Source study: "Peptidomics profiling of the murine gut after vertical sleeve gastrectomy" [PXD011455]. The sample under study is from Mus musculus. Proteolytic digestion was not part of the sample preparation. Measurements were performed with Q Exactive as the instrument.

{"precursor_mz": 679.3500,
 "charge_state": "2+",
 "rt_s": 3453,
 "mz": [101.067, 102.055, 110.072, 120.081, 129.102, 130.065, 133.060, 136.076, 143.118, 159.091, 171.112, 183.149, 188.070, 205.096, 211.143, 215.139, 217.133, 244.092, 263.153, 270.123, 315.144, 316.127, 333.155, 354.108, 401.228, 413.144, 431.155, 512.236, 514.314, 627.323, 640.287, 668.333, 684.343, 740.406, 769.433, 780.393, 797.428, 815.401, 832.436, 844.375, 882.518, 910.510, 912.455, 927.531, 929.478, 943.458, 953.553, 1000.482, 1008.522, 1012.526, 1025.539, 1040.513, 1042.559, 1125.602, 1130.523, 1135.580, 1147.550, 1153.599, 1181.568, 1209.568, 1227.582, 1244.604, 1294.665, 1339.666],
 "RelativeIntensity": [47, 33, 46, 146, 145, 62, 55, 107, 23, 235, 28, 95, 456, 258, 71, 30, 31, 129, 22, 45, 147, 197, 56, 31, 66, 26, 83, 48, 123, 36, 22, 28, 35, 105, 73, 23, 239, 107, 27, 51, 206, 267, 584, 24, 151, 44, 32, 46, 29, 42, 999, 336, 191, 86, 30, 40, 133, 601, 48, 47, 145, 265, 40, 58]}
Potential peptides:
- LPFRPEGLDQW, 0.99
Modifications: none
Calculated monoisotopic mass: 1356.6826 Da
Precursor mass error: +2.1 ppm
Share of listed intensity explained: 64%
Bonds covered: 9 of 10
Protein's organism: Mus musculus
Precursor neutral mass: 1356.685 Da
Assignments:
102.06 Imm-E
120.08 Imm-F
143.12 int GL-CO
159.09 Imm-W
171.11 int GL
183.15 a2
205.10 y1
211.14 b2
244.09 int DQ
315.14 y2-H2O
316.13 y2-NH3
333.16 y2
401.23 int PFR
431.16 y3-NH3
512.24 int PEGLD
514.31 b4
627.32 int PFRPE
640.29 int PEGLDQ
684.34 int PFRPEG
740.41 b6
769.43 a7
797.43 b7
844.38 y7
882.52 a8
910.51 b8
1000.48 y8
1008.52 b9-NH3
1025.54 b9
1125.60 a10
1130.52 y9-NH3
1135.58 b10-H2O
1147.55 y9
1153.60 b10
1227.58 y10-NH3
1244.60 y10